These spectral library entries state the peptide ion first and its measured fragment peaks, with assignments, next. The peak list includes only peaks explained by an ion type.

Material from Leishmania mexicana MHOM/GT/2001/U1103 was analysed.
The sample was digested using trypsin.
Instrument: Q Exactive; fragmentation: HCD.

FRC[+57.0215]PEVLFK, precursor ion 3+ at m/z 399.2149
185.165[24] <int. VL-CO> | 213.160[19] <int. VL> | 227.102[12] <int. PE> | 232.607[9] <b3++> | 233.165[29] <int. LF-CO> | 258.090[5] <int. C[+57.0215]P>
261.160[6] <int. LF> | 276.170[13] <y2-H2O+> | 287.150[84] <b2-NH3+> | 289.143[8] <int. RC[+57.0215]-CO> | 294.181[87] <y2+> | 304.177[66] <b2+>
317.140[5] <int. RC[+57.0215]> | 326.169[5] <int. PEV> | 407.266[28] <y3+> | 436.213[45] <a3+> | 447.181[10] <b3-NH3+> | 464.207[100] <b3+>
506.334[18] <y4+> | 543.233[16] <int. RC[+57.0215]PE> | 617.370[9] <y5-H2O+> | 662.307[37] <a5+> | 690.302[51] <b5+>
How sure: 0.99

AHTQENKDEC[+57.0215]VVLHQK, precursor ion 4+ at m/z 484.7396
181.108[22] <a2+> | 209.104[100] <b2+> | 230.114[9] <int. TQ> | 239.114[9] <int. HT> | 251.150[38] <int. LH> | 257.161[31] <y2-H2O+>
258.144[43] <y2-NH3+> | 266.125[37] <int. HQ> | 275.171[24] <y2+> | 292.141[12] <b3-H2O+> | 310.149[13] <b3+> | 350.219[18] <int. VLH>
379.209[19] <int. LHQ> | 412.230[54] <y3+> | 525.314[42] <y4+> | 567.248[13] <b5+> | 624.387[25] <y5+> | 681.298[17] <b6+>
How sure: 0.99